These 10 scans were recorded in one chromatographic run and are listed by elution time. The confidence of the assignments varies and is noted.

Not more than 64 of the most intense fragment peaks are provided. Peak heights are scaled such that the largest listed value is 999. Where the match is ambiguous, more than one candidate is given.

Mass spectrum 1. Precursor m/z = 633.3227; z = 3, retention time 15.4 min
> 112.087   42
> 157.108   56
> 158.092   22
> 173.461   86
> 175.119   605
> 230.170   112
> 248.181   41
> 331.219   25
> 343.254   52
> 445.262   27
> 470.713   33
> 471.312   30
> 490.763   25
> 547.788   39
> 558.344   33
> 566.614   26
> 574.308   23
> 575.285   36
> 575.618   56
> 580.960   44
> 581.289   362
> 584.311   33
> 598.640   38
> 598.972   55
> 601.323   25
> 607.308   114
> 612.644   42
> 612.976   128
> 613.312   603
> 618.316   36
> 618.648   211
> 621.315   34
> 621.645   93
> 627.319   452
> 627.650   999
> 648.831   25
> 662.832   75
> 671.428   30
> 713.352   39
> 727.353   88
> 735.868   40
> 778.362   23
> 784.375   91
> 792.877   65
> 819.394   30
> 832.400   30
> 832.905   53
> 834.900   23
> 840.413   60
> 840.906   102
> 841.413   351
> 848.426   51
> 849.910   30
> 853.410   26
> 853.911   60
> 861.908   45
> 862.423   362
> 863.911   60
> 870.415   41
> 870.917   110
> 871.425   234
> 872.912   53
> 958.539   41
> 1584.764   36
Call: none found

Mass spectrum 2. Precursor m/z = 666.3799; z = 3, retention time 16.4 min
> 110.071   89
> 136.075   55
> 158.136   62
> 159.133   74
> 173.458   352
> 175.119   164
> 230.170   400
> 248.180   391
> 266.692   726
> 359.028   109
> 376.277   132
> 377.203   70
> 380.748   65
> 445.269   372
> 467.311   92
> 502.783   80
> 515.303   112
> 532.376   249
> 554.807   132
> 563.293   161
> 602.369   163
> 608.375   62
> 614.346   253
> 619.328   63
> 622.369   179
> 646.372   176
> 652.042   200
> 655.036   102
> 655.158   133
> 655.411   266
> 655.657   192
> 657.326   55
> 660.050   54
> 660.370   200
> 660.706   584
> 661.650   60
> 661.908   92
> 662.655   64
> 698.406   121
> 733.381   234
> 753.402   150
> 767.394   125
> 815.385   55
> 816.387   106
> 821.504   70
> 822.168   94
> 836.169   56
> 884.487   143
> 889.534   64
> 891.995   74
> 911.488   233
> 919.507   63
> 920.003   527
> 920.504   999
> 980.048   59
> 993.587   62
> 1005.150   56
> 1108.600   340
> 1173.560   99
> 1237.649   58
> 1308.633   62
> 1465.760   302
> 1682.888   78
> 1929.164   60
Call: [TMT6plex]-NK[TMT6plex]YEDEIN[Deamidated]K[TMT6plex]R [fairly high]
Elemental formula: C79[13C]12H148N19[15N]3O27; Matched intensity: 37%
Fragment ions:
m/z 175.119: y1
m/z 532.376: y2
m/z 266.692: y2^2
m/z 380.748: y4^2
m/z 889.534: y5
m/z 445.269: y5^2
m/z 502.783: y6^2
m/z 993.587: b4
m/z 1108.600: b5
m/z 554.807: b5^2
m/z 1237.649: b6
m/z 619.328: b6^2
m/z 1465.760: b8
m/z 733.381: b8^2
m/z 660.370: parent-H2O^3
m/z 660.706: parent-NH3^3
m/z 136.075: Y immonium
m/z 230.170: tag ion

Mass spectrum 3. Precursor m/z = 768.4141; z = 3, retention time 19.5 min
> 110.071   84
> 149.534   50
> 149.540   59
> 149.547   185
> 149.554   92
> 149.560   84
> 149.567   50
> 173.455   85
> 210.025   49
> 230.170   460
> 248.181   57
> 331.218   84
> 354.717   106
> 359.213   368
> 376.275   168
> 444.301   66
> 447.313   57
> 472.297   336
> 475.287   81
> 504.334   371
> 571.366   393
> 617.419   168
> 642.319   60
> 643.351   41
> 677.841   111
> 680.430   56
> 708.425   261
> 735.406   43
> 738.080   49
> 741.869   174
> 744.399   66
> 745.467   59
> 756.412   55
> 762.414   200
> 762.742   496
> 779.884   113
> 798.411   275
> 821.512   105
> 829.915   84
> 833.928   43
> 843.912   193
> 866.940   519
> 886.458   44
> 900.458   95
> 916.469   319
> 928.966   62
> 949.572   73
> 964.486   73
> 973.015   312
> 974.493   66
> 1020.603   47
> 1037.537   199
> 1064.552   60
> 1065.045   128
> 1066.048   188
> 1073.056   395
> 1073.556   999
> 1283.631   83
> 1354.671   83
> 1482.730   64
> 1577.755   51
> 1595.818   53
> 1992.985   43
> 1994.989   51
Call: unassigned

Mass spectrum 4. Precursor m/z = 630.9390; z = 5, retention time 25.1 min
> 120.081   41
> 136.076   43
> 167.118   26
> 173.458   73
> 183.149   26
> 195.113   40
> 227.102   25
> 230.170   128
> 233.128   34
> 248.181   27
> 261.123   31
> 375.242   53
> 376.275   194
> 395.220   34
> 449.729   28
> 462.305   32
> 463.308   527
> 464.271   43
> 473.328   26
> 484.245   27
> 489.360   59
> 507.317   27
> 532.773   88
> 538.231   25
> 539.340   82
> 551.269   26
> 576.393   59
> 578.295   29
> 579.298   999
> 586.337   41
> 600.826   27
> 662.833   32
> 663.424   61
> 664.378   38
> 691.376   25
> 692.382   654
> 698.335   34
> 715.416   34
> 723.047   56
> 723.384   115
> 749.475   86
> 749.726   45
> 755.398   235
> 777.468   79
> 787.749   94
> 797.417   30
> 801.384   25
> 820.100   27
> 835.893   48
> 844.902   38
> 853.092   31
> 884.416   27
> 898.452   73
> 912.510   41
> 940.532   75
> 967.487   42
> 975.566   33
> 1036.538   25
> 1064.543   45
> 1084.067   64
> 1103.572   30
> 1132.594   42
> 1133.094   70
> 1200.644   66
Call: [TMT6plex]-SFDIPPPPMDEK[TMT6plex]HPYYNSISK[TMT6plex] selected as M+1 [high]
Elemental formula: C137[13C]12H224N29[15N]3O40S; Matched intensity: 74%
Fragment ions:
m/z 376.275: y1
m/z 463.308: y2
m/z 576.393: y3
m/z 663.424: y4
m/z 777.468: y5
m/z 940.532: y6
m/z 1200.644: y8
m/z 600.826: y8^2
m/z 912.510: y11^2
m/z 1084.067: y14^2
m/z 723.047: y14^3
m/z 1132.594: y15^2
m/z 755.398: y15^3
m/z 787.749: y16^3
m/z 820.100: y17^3
m/z 464.271: b2
m/z 579.298: b3
m/z 692.382: b4
m/z 167.118: int(PP-CO)
m/z 195.113: int(PP)
m/z 233.128: int(PY-CO)
m/z 261.123: int(PY)
m/z 538.231: int(PYYN)
m/z 967.487: int(PMDEK[TMT6plex]H)
m/z 120.081: F immonium
m/z 136.076: Y immonium
m/z 230.170: tag ion
m/z 723.384: y14^3 iso1
m/z 1133.094: y15^2 iso1

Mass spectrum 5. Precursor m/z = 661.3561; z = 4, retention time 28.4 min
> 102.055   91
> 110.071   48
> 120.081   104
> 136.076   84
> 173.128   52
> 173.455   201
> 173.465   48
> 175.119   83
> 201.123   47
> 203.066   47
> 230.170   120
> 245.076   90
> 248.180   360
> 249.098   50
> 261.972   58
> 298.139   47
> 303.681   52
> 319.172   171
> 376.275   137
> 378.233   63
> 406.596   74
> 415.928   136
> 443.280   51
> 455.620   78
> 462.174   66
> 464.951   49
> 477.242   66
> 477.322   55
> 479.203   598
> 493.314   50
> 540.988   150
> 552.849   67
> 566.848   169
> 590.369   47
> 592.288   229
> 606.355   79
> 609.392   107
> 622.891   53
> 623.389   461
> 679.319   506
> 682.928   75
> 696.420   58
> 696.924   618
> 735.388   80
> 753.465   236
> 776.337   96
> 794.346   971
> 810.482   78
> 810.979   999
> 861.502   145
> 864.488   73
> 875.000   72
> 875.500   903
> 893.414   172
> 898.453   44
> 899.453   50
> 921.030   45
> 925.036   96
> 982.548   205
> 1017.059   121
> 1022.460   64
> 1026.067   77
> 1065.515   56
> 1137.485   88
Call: [TMT6plex]-Q[Ammonia-loss]HK[TMT6plex]PSIIFIDEVDSLC[Carbamidomethyl]GSR [medium]
Fragment ions:
m/z 175.119: y1
m/z 319.172: y3
m/z 479.203: y4
m/z 592.288: y5
m/z 679.319: y6
m/z 794.346: y7
m/z 893.414: y8
m/z 1022.460: y9
m/z 1137.485: y10
m/z 566.848: b6^2
m/z 378.233: b6^3
m/z 623.389: b7^2
m/z 415.928: b7^3
m/z 696.924: b8^2
m/z 464.951: b8^3
m/z 753.465: b9^2
m/z 810.979: b10^2
m/z 540.988: b10^3
m/z 875.500: b11^2
m/z 925.036: b12^2
m/z 982.548: b13^2
m/z 1026.067: b14^2
m/z 462.174: y4-NH3
m/z 776.337: y7-H2O
m/z 1017.059: b14-H2O^2
m/z 173.128: int(SI-CO)
m/z 201.123: int(SI)
m/z 203.066: int(DS)
m/z 245.076: int(DE)
m/z 102.055: E immonium
m/z 110.071: H immonium
m/z 120.081: F immonium
m/z 230.170: tag ion

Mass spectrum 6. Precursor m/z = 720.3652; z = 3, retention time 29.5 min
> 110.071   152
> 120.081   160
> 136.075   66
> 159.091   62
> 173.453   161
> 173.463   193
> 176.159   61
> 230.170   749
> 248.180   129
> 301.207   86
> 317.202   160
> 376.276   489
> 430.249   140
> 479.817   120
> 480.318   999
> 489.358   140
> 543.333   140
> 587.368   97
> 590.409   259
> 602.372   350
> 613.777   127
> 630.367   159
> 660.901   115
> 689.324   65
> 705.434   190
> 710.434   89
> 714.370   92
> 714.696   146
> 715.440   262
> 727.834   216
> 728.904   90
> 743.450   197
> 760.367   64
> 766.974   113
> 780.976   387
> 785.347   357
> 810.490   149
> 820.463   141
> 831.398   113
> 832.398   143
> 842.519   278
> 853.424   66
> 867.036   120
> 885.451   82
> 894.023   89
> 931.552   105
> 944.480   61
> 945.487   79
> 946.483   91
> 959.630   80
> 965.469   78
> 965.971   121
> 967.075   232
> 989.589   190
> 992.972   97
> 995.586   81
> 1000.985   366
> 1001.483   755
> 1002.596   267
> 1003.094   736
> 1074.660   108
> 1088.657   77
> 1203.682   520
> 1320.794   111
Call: [TMT6plex]-C[Carbamidomethyl]GNQAAIMELDDTLK[TMT6plex] plus a sodium ion in place of a proton (+21.982 Da), site not determined [low]
Fragment ions:
m/z 376.276: y1
m/z 489.358: y2
m/z 590.409: y3
m/z 705.434: y4
m/z 820.463: y5
m/z 885.451: y14^2
m/z 689.324: b4
m/z 760.367: b5
m/z 831.398: b6
m/z 944.480: b7
m/z 714.370: parent-H2O^3
m/z 714.696: parent-NH3^3
m/z 230.170: tag ion

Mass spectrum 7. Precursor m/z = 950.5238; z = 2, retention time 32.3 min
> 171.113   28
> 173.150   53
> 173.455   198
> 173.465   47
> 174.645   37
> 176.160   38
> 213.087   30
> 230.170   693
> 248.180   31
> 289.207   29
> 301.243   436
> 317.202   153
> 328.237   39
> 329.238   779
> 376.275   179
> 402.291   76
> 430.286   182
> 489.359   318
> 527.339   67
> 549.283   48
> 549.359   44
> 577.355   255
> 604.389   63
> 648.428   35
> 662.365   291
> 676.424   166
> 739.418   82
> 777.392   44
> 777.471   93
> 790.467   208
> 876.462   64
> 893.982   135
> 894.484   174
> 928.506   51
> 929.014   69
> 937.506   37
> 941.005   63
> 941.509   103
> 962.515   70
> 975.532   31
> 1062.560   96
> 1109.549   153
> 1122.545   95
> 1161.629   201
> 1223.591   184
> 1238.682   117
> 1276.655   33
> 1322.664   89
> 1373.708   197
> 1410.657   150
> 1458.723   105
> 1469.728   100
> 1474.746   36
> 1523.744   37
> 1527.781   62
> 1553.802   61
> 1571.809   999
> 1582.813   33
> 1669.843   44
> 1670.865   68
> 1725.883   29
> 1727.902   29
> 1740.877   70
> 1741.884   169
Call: [TMT6plex]-VPTPDVSVVDLTC[Carbamidomethyl]RL [high]
Elemental formula: C80[13C]4H143N20[15N]O26S; Matched intensity: 49%; Specificity: one end was not made by the enzyme
Fragment ions:
m/z 549.283: y4
m/z 662.365: y5
m/z 777.392: y6
m/z 876.462: y7
m/z 975.532: y8
m/z 1062.560: y9
m/z 1161.629: y10
m/z 1276.655: y11
m/z 1373.708: y12
m/z 1474.746: y13
m/z 1571.809: y14
m/z 329.238: b1
m/z 527.339: b3
m/z 739.418: b5
m/z 1238.682: b10
m/z 1553.802: y14-H2O
m/z 301.243: a1
m/z 213.087: int(PD)
m/z 230.170: tag ion

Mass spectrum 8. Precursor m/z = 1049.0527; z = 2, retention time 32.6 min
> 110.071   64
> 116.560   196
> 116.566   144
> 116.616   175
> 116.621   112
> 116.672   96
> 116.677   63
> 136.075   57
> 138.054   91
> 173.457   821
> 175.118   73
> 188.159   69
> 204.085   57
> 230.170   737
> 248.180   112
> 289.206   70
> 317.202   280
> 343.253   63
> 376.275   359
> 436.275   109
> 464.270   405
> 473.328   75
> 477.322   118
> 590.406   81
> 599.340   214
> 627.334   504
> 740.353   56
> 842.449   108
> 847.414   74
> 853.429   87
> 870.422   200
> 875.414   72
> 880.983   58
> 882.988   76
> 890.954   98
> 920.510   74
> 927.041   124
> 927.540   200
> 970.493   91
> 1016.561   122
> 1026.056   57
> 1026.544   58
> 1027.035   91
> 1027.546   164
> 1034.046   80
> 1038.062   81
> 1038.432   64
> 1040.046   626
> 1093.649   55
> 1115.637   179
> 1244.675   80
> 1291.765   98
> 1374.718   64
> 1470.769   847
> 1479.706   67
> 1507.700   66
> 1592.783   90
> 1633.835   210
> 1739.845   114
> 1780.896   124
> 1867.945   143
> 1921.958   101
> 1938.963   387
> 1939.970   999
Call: [TMT6plex]-SFYPEEVSSMVLTK[TMT6plex] + a sodium ion in place of a proton (+21.982 Da) (site open) [fairly high]
Fragment ions:
m/z 376.275: y1
m/z 477.322: y2
m/z 590.406: y3
m/z 1093.649: y8
m/z 1244.675: y9
m/z 1470.769: y11
m/z 1633.835: y12
m/z 1780.896: y13
m/z 890.954: y13^2
m/z 317.202: b1
m/z 464.270: b2
m/z 627.334: b3
m/z 853.429: b5
m/z 1507.700: b11
m/z 289.206: a1
m/z 436.275: a2
m/z 599.340: a3
m/z 1479.706: a11
m/z 1040.046: parent-H2O^2
m/z 136.075: Y immonium
m/z 230.170: tag ion

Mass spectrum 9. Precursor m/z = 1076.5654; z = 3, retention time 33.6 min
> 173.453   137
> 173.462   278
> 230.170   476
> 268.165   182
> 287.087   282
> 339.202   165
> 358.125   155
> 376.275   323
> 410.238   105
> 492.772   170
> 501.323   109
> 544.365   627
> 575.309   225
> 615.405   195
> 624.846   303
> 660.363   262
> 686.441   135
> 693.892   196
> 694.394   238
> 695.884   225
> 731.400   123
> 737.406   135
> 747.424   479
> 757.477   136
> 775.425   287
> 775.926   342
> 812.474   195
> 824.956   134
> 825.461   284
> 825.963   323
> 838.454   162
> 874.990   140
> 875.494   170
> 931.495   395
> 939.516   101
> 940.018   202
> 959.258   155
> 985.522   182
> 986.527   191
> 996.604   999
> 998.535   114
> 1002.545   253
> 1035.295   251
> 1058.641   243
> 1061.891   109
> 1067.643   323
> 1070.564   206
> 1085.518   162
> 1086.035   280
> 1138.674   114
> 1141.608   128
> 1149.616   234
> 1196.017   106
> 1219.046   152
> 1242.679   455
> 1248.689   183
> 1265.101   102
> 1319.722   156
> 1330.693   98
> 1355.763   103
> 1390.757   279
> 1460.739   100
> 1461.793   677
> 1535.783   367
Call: [TMT6plex]-IK[TMT6plex]WGDAGAEYVVESTGVFTTMEK[TMT6plex], carrying a sodium ion in place of a proton (+21.982 Da) at an undetermined site [low]
Fragment ions:
m/z 376.275: y1
m/z 737.406: y4
m/z 838.454: y5
m/z 985.522: y6
m/z 1141.608: y8
m/z 1085.518: y18^2
m/z 1058.641: b5
m/z 693.892: b9^2
m/z 775.425: b10^2
m/z 824.956: b11^2
m/z 1070.564: parent-H2O^3
m/z 230.170: tag ion
m/z 694.394: b9^2 iso1
m/z 775.926: b10^2 iso1
m/z 986.527: y6 iso1

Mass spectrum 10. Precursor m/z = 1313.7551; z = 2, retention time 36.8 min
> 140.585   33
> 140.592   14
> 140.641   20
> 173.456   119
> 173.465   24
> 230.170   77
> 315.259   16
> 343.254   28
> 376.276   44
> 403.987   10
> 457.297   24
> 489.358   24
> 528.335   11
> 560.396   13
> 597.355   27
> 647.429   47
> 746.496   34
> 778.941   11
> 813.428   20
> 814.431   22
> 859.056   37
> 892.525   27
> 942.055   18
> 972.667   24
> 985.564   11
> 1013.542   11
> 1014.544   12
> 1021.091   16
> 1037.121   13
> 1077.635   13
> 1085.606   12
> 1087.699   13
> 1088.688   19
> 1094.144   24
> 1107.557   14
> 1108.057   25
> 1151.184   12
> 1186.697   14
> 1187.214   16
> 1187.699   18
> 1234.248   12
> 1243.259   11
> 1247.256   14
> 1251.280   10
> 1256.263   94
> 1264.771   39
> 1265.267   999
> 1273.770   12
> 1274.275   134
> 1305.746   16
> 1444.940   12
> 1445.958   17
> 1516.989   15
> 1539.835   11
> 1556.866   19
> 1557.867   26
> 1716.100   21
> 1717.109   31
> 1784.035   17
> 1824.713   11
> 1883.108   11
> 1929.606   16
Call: [TMT6plex]-INAS[Phospho]TDSLAK[TMT6plex]DLIVSALK[TMT6plex] [fairly high] / [TMT6plex]-INAST[Phospho]DSLAK[TMT6plex]DLIVSALK[TMT6plex] [very low]
Localization is not certain.
Elemental formula: C105[13C]12H204N24[15N]3O37P; Matched intensity: 24%
Fragment ions (best match):
m/z 376.276: y1
m/z 489.358: y2
m/z 560.396: y3
m/z 647.429: y4
m/z 746.496: y5
m/z 972.667: y7
m/z 1087.699: y8
m/z 1444.940: y9
m/z 1716.100: y12
m/z 1085.606: y16^2
m/z 343.254: b1
m/z 457.297: b2
m/z 528.335: b3
m/z 597.355: b4-H3PO4
m/z 813.428: b6-H3PO4
m/z 1013.542: b8-H3PO4
m/z 1556.866: b11-H3PO4
m/z 778.941: b11-H3PO4^2
m/z 315.259: a1
m/z 1264.771: parent-H3PO4^2
m/z 230.170: tag ion
m/z 1014.544: b8-H3PO4 iso1
m/z 1557.867: b11-H3PO4 iso1
m/z 1717.109: y12 iso1

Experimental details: Derived from Homo sapiens. Conditions of this sample: material: sperm from semen; clinical group: normal. Proteolysis was carried out with trypsin. Instrument: Orbitrap Fusion; fragmentation: HCD.